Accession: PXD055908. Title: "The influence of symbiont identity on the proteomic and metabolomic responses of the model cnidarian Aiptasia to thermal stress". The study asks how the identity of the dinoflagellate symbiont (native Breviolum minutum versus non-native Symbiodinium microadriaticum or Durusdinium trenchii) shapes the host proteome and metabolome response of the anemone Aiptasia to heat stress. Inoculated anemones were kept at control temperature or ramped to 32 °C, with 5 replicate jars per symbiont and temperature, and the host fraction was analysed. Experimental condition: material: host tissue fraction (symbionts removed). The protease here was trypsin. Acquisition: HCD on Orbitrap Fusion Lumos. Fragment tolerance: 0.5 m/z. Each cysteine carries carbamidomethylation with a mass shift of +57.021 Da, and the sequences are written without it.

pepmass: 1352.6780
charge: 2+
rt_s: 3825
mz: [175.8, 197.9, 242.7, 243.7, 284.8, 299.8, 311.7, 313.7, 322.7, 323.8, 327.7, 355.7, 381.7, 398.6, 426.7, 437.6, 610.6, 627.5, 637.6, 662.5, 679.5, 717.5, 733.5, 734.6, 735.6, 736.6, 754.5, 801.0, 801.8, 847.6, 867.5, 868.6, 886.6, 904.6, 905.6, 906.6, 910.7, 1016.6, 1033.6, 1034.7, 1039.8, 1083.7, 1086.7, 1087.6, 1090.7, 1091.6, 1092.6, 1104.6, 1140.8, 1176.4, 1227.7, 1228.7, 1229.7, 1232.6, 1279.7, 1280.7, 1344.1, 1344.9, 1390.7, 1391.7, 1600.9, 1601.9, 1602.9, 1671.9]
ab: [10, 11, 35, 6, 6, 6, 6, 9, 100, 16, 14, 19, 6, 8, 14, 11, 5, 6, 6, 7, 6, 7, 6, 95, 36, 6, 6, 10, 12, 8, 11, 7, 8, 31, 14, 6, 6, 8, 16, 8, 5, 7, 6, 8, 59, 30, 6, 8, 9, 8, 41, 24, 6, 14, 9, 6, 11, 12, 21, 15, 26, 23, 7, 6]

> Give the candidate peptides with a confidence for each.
{"AAVLANSGSDFAPIYHGEGIPSIDFR": 0.90}

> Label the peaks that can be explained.
  322.7 y2
  437.6 y3
  637.6 y5
  734.6 y6
  847.6 y7
  904.6 y8
  1090.7 y10
  1227.7 y11
  1390.7 y12
  1600.9 y14
  801.0 y14++
  1039.8 y19++
  355.7 b4
  426.7 b5
  627.5 b7
  1104.6 b12
  717.5 y6-NH3
  610.6 b7-NH3
  754.5 b9-NH3
  1086.7 b12-H2O
  1087.6 b12-NH3
  1033.6 b11 or y9
  1344.1 parent-H2O++
  735.6 y6 13C
  905.6 y8 13C
  1091.6 y10 13C
  1228.7 y11 13C
  1391.7 y12 13C
  1601.9 y14 13C

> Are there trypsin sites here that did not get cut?
Zero.